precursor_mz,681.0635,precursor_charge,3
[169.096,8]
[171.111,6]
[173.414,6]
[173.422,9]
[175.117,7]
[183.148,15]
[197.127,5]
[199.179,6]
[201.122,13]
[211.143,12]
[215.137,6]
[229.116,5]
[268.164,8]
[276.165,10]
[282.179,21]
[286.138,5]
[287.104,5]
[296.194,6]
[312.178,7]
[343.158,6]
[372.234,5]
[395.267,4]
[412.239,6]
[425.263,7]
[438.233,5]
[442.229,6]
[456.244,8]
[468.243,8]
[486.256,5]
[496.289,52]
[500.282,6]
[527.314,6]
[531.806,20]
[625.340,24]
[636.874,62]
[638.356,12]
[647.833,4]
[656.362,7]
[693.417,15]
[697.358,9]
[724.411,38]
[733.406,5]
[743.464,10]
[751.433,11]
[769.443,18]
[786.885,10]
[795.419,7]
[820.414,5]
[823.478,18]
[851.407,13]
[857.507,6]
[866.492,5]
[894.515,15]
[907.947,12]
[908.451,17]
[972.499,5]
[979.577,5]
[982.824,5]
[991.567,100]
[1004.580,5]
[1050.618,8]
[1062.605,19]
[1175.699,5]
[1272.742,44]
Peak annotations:
- y1+ +R, 175.117
- y2+ +H, 312.178
- y3+ +I, 425.263
- y5+ +EA, 625.340
- y6+ +V, 724.411
- y7+ +V, 823.478
- y7++, 412.239
- y8+ +A, 894.515
- y9+ +P, 991.567
- y10+ +A, 1062.605
- y10++, 531.806
- y11+ +I, 1175.699
- y12+ +P, 1272.742
- y12++, 636.874
- y13++ +L, 693.417
- b2+ +LG, 171.111
- b5+ +IGD, 456.244
- b7+ +VT, 656.362
- b8+ +L, 769.443
- b9+ +P, 866.492
- b10+ +I, 979.577
- b11+ +A, 1050.618
- b5-H2O+, 438.233
- b7-H2O+, 638.356
- b8-H2O+, 751.433
- internal AP, 169.096
- internal LP-CO, 183.148
- internal TL-H2O, 197.127
- internal VT, 201.122
- internal LP, 211.143
- internal TL, 215.137
- internal VE, 229.116
- internal PAV, 268.164
- internal PIA, 282.179
- internal IGD, 286.138
- internal LPIA, 395.267
Suggested sequence: LGIGDVTLPIAPAVVEAIHR
Confidence in the match: almost certain, 99%
Modified residues: none
Calculated mass: 2040.1732 Da
Cleavages seen: 14 of 19
Protein: LL-diaminopimelate aminotransferase (dapL, A0ABV1DDV3)
Organism: Enterocloster hominis
Residues the ladder does not order: L1-G2, I3-D5, V6-T7, E16-A17

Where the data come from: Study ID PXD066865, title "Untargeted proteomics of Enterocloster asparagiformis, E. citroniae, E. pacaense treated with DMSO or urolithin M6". Sample details: material: cell lysate; treatment: vehicle (DMSO); time: 4 h. Enzymatic digestion was performed using trypsin. MS instrument: Orbitrap Fusion.